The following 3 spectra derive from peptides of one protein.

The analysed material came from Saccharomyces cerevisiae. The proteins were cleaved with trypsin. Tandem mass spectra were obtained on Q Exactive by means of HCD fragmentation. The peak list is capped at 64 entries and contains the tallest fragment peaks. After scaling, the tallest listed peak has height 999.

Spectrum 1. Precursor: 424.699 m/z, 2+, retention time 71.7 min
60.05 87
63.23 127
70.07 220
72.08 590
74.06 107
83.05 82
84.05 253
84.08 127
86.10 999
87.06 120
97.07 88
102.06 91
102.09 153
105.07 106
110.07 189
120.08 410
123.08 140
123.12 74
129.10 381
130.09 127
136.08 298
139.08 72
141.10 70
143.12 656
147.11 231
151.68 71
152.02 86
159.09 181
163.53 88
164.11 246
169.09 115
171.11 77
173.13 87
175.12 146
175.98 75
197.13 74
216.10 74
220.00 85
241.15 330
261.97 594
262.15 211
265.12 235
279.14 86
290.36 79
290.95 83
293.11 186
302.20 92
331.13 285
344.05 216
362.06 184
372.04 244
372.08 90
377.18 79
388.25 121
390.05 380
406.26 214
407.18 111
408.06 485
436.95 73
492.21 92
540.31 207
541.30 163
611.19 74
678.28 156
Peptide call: GIWDDSR
Match probability: 98%
Peak assignments: immonium S at 60.05 | immonium L/I at 86.10 | a2 at 143.12 | immonium W at 159.09 | b2 at 171.11 | y1 at 175.12 | y2 at 262.15 | y5-NH3++ at 331.13 | y3 at 377.18 | y4 at 492.21 | y5 at 678.28

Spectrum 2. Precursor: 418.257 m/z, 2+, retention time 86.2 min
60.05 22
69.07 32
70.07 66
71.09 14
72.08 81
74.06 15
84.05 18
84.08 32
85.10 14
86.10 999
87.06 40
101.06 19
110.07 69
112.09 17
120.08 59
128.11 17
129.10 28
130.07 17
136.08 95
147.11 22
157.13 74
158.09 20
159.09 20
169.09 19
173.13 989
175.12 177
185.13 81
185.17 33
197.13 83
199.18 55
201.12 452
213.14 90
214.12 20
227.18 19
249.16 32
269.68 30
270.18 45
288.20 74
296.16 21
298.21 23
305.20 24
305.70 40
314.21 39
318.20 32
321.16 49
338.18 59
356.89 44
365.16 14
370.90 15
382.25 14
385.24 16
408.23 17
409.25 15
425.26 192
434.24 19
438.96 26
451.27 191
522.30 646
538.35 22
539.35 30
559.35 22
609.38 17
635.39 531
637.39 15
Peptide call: SLIALYR
Match probability: 98%
Peak assignments: a1 at 60.05 | immonium L/I at 86.10 | immonium R-NH3 at 112.09 | immonium Y at 136.08 | int(IA-CO) at 157.13 | y1-NH3 at 158.09 | a2 at 173.13 | y1 at 175.12 | int(IA) at 185.13 | int(LI-CO) at 199.18 | b2 at 201.12 | int(LI) at 227.18 | int(LIA) at 298.21 | b3 at 314.21 | y5++ at 318.20 | y2-NH3 at 321.16 | y2 at 338.18 | b4 at 385.24 | prec-H2O++ at 409.25 | y3-NH3 at 434.24 | y3 at 451.27 | y4 at 522.30 | y5 at 635.39

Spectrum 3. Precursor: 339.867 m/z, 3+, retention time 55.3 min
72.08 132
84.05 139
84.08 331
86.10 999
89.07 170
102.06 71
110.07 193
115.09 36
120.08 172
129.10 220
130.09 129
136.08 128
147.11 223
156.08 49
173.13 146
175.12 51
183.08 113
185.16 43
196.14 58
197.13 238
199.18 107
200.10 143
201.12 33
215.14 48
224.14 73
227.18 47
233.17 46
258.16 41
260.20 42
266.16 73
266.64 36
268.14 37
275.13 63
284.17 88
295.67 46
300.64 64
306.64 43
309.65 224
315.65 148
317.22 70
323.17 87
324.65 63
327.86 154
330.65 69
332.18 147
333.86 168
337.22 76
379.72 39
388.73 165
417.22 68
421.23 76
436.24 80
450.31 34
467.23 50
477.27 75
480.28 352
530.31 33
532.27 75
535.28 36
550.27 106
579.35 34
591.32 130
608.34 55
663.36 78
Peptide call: QLLLEHHK
Match probability: 99%
Peak assignments: immonium E-H2O at 84.05 | immonium K-NH3 at 84.08 | immonium L/I at 86.10 | immonium E at 102.06 | immonium H at 110.07 | y1-H2O at 129.10 | y1-NH3 at 130.09 | y1 at 147.11 | b2-H2O at 224.14 | y2-H2O at 266.16 | y4-H2O++ at 266.64 | y2 at 284.17 | y5++ at 332.18 | prec-H2O+++ at 333.86 | b3-H2O at 337.22 | y6-H2O++ at 379.72 | y6++ at 388.73 | y3 at 421.23 | b7++ at 436.24 | b4-H2O at 450.31 | y4 at 550.27 | b5-H2O at 579.35 | y5 at 663.36

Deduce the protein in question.
Protein SDA1 (SDA1, P53313).

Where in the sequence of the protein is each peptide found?
QLLLEHHK (114-121), GIWDDSR (233-239), SLIALYR (484-490).

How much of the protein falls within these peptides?
3% of the protein: 22 of 767 residues.